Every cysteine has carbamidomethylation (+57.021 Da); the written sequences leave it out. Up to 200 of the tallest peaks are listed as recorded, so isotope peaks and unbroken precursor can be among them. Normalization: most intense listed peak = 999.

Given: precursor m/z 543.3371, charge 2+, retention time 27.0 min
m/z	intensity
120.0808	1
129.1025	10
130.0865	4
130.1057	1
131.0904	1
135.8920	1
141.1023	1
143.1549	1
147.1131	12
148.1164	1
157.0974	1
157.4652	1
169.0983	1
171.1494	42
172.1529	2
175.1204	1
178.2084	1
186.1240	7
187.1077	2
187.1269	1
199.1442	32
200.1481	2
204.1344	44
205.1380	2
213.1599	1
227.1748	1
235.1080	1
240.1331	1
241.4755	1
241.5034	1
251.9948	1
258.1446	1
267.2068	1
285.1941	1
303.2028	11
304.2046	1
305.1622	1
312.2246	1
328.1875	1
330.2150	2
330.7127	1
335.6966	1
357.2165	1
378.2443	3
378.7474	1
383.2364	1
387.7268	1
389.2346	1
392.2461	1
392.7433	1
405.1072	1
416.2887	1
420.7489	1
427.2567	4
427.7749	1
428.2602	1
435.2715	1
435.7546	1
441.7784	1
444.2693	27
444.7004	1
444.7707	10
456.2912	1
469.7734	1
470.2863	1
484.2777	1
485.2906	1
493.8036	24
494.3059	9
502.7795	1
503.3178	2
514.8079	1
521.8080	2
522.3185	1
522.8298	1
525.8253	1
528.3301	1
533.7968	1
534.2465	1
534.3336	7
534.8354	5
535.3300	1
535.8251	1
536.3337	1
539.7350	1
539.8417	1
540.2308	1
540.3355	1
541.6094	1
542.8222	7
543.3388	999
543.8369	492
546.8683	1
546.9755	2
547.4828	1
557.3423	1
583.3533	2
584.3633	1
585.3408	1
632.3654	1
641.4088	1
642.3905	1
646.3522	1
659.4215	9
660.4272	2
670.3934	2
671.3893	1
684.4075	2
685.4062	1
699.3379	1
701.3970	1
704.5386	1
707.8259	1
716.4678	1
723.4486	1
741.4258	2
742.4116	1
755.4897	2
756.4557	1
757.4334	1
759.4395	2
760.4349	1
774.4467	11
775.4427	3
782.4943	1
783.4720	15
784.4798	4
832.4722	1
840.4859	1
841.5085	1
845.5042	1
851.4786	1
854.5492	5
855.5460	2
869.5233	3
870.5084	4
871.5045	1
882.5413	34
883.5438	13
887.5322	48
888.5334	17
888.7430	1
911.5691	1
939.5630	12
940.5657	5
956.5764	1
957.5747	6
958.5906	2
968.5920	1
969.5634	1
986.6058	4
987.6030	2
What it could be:
1. VVIDRSLVGK - 99%
Modified residues: none
Chemical formula: C48H88N14O14
Theoretical neutral mass: 1084.6604 Da
Error: -0.7 ppm
Share of listed intensity explained: 96%
Bond coverage: 9 of 9
Stretches of unproven order: none
Peak labels: 129.10 y1-H2O, 130.09 y1-NH3, 130.11 y1-H2O 13C, 131.09 y1-NH3 13C, 147.11 y1, 148.12 y1 13C, 157.10 internal VG, 171.15 a2, 172.15 a2 13C, 186.12 y2-H2O, 187.11 y2-NH3, 187.13 y2-H2O 13C, 199.14 b2, 200.15 b2 13C, 204.13 y2, 205.14 y2 13C, 213.16 internal VI, 285.19 y3-H2O, 303.20 y3, 304.20 y3 13C, 312.22 b3, 328.19 internal VID, 330.22 y6 2+, 335.70 b6 2+, 357.22 internal SLVG, 383.24 b7-H2O 2+, 387.73 y7 2+, 416.29 y4, 427.26 b4, 428.26 b4 13C, 435.75 y8-NH3 2+, 441.78 b8 2+, 444.27 y8 2+, 444.77 y8 2+ 13C, 456.29 internal RSLV, 470.29 b9 2+, 485.29 y9-NH3 2+, 493.80 y9 2+, 494.31 y9 2+ 13C, 503.32 y5, 534.33 prec-H2O 2+, 534.84 prec-H2O 2+ 13C, 543.34 prec 2+, 543.84 prec 2+ 13C, 583.35 b5, 641.41 y6-H2O, 642.39 y6-NH3, 659.42 y6, 660.43 y6 13C, 670.39 b6, 774.45 y7, 783.47 b7, 784.48 b7 13C, 854.55 a8, 855.55 a8 13C, 869.52 y8-H2O, 870.51 y8-NH3, 871.50 y8-NH3 13C, 882.54 b8, 883.54 b8 13C, 887.53 y8, 888.53 y8 13C, 911.57 a9, 939.56 b9, 940.57 b9 13C, 968.59 y9-H2O, 986.61 y9, 987.60 y9 13C

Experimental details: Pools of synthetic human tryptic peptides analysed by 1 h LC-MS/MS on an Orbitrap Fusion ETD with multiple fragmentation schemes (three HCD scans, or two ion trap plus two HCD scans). The sample: run type: standard. Fragmentation method: HCD. The peptides are synthetic standards.